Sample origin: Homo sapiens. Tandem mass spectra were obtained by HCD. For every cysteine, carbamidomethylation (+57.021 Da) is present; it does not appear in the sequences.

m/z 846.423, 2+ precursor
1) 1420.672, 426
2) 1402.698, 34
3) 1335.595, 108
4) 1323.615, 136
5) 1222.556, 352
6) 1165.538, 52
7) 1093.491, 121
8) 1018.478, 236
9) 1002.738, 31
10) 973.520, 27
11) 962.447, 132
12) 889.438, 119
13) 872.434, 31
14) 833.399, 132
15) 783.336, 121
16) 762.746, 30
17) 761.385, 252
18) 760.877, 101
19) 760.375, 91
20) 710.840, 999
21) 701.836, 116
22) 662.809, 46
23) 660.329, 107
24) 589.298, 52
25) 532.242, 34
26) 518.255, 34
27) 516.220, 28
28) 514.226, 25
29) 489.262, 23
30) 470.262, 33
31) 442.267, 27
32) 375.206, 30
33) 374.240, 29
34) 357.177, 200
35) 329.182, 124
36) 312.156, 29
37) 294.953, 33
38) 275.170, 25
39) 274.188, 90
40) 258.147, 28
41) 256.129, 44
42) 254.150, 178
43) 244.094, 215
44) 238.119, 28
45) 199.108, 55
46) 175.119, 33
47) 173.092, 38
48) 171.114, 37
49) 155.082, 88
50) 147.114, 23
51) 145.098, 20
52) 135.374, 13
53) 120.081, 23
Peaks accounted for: y1 175.119 | y2 274.188 | y4 518.255 | y5 589.298 | y6 660.329 | y7 761.385 | y8 889.438 | y9 1018.478 | y10 1165.538 | y11 1222.556 | y12 1323.615 | y13 1420.672 | y13^2 710.840 | y14^2 760.375 | b2 173.092 | b5 470.262 | y13-H2O^2 701.836 | b2-H2O 155.082 | b3-H2O 254.150 | a2 145.098 | a5 442.267 | internal PT-CO 171.114 | internal PT 199.108 | internal PTG-H2O 238.119 | internal PTG 256.129 | internal PTGFE 532.242 | immonium F 120.081 | y14^2 isotope 760.877
Interpretation: ATVPTGFEQTAADEVR
Match confidence: strong
Next best: nothing close
Formula: C72H114N20O27 | Calculated monoisotopic mass: 1690.8162 Da | Bonds covered: 13 of 15 | Source protein: tRNA (guanine(6)-N(2))-methyltransferase THUMP3 (THUMPD3, Q9BV44) | Organism: Homo sapiens | Measured neutral mass: 1690.831 Da